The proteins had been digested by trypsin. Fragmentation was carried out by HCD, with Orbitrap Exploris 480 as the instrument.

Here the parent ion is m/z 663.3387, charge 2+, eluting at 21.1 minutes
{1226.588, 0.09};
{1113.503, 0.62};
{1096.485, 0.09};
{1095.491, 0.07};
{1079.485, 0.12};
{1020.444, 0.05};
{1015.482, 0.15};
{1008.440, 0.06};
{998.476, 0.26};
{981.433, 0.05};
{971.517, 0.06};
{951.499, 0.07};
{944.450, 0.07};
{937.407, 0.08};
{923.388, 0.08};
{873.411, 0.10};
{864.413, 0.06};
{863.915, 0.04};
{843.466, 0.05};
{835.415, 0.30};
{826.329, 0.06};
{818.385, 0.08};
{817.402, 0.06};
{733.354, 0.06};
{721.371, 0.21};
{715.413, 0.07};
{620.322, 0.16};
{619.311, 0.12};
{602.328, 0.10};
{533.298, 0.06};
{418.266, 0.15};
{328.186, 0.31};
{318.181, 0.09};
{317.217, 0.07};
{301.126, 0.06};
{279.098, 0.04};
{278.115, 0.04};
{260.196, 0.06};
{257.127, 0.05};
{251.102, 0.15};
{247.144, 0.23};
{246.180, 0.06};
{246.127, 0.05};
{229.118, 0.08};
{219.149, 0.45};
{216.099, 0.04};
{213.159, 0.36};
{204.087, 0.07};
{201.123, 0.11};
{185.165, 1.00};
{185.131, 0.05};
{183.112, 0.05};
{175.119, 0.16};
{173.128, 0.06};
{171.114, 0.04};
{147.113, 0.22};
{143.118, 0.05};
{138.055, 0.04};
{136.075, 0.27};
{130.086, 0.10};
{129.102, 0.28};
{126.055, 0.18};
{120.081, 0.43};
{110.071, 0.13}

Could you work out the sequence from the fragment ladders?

Precursor (2+) at m/z 663.3387: neutral mass 1324.663 Da.

y ladder from the C-terminus, baseline water + proton = 19.018:
y1 147.113: +128.095 = K
y2 246.180: +99.067 = V
y3 317.217: +71.037 = A
y4 418.266: +101.049 = T
y6 620.322: +202.056 = possibly D + S (order not shown)
y7 721.371: +101.049 = T
y8 835.415: +114.044 = N
y9 998.476: +163.061 = Y
y10 1113.503: +115.027 = D
y11 1226.588: +113.085 = L/I
The last y ion falls 99.08 short of MH+, which corresponds to V

With a proton (1.007) as the starting point, the b ladder from the N-terminus reads:
b2 213.159: +212.152 = possibly L/I + V (order not shown)
b3 328.186: +115.027 = D

That gives VLDYNT<gap 202.056>TAVK; these steps do not settle the rest. L stands for leucine or isoleucine, which have the same mass.

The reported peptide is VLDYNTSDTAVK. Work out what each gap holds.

202.056: SD, 202.059 by calculation
Its calculated mass is 1324.651 Da, and the precursor gives 1324.663.

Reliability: 90%
Ions assigned:
185.165: a2
1113.503: y10
213.159: b2
328.186: b3
835.415: y8
129.102: y1-H2O
136.075: Y immonium
998.476: y9
147.113: y1
721.371: y7
620.322: y6
251.102: DY-CO internal
418.266: y4
201.123: LD-CO internal
130.086: y1-NH3
1226.588: y11
1096.485: y10-NH3
229.118: LD internal
818.385: y8-NH3
1095.491: y10-H2O
317.217: y3
246.180: y2
817.402: y8-H2O
143.118: AV-CO internal
171.114: AV internal
278.115: YN internal
279.098: DY internal
216.099: NT internal